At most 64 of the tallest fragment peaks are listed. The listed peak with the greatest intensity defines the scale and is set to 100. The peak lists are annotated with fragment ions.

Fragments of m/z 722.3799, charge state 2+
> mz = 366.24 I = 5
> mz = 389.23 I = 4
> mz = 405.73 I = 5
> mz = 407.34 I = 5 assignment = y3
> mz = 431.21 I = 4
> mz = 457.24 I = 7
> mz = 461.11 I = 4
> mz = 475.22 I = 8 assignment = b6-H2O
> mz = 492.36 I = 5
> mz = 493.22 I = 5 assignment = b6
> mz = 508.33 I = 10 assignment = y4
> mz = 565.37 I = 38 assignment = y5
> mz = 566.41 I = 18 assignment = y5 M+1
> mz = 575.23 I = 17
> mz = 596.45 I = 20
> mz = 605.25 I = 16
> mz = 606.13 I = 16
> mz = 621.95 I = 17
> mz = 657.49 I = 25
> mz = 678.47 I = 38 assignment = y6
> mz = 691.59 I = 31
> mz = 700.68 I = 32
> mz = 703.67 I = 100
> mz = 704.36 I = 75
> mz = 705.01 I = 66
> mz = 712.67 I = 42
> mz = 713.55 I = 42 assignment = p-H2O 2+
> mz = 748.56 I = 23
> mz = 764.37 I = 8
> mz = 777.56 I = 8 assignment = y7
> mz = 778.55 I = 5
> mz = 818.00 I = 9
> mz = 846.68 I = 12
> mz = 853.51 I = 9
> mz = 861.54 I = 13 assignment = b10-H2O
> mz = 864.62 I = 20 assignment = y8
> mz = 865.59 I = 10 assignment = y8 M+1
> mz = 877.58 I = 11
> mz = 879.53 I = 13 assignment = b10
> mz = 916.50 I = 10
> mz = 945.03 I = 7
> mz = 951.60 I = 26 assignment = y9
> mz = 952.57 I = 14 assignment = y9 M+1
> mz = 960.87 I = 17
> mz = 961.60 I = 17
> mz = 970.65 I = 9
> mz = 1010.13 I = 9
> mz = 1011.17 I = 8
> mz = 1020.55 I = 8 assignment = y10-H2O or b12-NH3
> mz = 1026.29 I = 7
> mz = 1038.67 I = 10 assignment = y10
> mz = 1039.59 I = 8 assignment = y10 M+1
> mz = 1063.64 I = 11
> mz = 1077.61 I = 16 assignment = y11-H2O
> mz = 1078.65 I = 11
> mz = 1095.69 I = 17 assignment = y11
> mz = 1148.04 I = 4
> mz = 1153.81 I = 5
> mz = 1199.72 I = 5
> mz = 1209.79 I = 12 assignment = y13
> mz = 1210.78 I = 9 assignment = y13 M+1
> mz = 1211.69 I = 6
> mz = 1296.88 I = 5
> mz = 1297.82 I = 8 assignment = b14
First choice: FSGGGSSSVLGTFIK (0.99)
Chemical formula: C65H102N16O21 | Calculated monoisotopic mass: 1442.7405 Da | Error: +3.3 ppm | Share of listed intensity explained: 34% | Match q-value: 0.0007 | Order taken from the database: F1-S2, F13-I14

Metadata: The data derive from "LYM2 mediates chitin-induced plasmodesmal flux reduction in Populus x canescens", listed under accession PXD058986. The sample comes from Populus tremula x Populus alba. Experimental condition: strain: INRA 717-1B4; material: leaf; extract: chitin bead affinity pull-down, SDS-PAGE gel slice in-gel tryptic digest. Cleavage enzyme: trypsin. The spectra were recorded on LTQ Orbitrap Velos. The fragment scans are low resolution (about ±0.5 m/z).